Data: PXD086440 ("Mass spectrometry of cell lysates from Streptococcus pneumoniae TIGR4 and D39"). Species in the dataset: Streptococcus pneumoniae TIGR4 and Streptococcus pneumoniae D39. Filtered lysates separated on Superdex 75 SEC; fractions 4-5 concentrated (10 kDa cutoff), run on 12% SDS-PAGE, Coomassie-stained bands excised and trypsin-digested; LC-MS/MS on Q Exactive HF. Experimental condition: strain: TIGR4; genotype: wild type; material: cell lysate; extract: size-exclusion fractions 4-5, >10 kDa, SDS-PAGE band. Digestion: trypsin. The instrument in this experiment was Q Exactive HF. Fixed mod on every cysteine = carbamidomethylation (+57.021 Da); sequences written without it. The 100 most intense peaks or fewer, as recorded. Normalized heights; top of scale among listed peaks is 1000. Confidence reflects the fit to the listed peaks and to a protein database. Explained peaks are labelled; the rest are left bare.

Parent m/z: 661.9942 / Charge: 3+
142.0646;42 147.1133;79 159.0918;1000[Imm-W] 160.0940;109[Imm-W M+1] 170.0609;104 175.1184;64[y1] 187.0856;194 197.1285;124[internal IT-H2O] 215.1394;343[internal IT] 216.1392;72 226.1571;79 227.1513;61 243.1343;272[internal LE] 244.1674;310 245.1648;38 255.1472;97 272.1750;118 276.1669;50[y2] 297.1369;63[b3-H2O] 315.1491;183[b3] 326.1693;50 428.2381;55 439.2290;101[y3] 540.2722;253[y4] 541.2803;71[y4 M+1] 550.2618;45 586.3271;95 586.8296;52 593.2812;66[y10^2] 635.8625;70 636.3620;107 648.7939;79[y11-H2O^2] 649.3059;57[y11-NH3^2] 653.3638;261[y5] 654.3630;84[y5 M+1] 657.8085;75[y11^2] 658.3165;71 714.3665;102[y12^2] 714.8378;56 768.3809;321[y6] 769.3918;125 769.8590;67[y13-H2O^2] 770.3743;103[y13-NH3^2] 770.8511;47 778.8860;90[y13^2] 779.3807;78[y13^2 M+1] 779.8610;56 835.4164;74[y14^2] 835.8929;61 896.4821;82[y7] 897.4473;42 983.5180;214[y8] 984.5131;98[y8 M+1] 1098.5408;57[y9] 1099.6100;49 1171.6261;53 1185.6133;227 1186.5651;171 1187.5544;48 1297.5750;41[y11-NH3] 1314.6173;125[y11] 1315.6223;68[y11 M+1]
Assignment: GAWLELESDSKDITYTR - 0.99
Modifications: none; Formula: C87H134N22O31; Theoretical neutral mass: 1982.9585 Da; Bonds covered: 14 of 16; Protein match: DNA-directed RNA polymerase subunit beta (rpoB, Q04IK6); Residues: 167-183; Taxon: Streptococcus pneumoniae; Observed mass: 1982.961 Da